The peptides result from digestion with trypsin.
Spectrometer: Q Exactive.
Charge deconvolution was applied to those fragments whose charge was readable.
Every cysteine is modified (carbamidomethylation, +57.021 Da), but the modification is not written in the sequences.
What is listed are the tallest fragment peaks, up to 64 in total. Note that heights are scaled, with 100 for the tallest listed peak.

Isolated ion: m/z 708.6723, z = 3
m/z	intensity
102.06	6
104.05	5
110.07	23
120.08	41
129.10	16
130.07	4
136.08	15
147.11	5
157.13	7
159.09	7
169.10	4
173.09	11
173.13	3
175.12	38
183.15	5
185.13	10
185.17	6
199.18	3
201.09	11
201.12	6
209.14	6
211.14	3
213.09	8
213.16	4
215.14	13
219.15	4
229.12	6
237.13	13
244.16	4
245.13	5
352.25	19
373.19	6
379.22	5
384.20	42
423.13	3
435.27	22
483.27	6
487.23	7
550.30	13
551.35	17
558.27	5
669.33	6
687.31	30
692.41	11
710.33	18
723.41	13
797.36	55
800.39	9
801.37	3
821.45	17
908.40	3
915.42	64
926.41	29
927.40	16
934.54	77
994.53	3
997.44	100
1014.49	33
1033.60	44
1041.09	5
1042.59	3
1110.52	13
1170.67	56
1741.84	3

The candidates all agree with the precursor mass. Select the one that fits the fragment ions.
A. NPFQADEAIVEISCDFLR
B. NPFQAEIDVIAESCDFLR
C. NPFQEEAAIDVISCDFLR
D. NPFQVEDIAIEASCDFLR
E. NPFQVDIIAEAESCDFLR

The answer is B.

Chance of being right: 99%
Assigned peaks:
immonium E 102.06
immonium F 120.08
int(IA-CO) 157.13
int(AE-CO) 173.09
y1 175.12
int(IA) 185.13
int(VI-CO) 185.17
int(AE) 201.09
int(ID-CO) 201.12
int(VI) 213.16
int(ID) 229.12
int(PF) 245.13
int(PFQ) 373.19
int(CDF) 423.13
y3 435.27
b4 487.23
y4 550.30
b5 558.27
b6 687.31
y5 710.33
y6 797.36
b7 800.39
y7-H2O 908.40
b8 915.42
y7 926.41
y8 997.44
b9 1014.49
y9 1110.52